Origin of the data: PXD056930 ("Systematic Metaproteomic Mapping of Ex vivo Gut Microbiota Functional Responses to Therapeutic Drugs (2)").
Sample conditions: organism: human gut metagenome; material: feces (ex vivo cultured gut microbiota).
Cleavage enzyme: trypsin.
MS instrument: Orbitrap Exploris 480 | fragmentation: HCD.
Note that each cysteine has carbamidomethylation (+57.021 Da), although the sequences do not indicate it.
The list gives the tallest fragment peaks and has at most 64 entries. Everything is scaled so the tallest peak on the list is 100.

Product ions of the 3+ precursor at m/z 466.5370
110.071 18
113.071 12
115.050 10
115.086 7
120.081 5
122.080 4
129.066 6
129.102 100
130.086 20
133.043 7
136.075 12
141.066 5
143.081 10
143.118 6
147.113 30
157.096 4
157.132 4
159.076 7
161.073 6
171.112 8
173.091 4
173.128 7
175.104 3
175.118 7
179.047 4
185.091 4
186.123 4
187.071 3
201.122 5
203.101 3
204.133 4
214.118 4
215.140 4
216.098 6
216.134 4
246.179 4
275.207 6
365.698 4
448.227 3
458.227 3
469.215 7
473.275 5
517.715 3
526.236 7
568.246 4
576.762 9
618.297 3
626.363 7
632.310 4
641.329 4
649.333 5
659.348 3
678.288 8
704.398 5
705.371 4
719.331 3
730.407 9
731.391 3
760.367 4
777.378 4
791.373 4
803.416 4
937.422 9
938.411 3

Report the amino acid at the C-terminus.
Lysine, written K.

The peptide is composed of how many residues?
Residue count: 12.

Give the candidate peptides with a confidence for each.
GGMTNCQNEMKK (0.99)

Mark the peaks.
- 115.050: b2
- 129.102: y1-H2O
- 130.086: y1-NH3
- 133.043: immonium C(cam)
- 147.113: y1
- 275.207: y2
- 469.215: y7^2
- 526.236: y8^2
- 568.246: y9-NH3^2
- 576.762: y9^2
- 632.310: y5-NH3
- 649.333: y5
- 760.367: y6-NH3
- 937.422: y7

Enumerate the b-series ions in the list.
b2.

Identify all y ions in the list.
y1, y2, y5, y7, y8 and y9.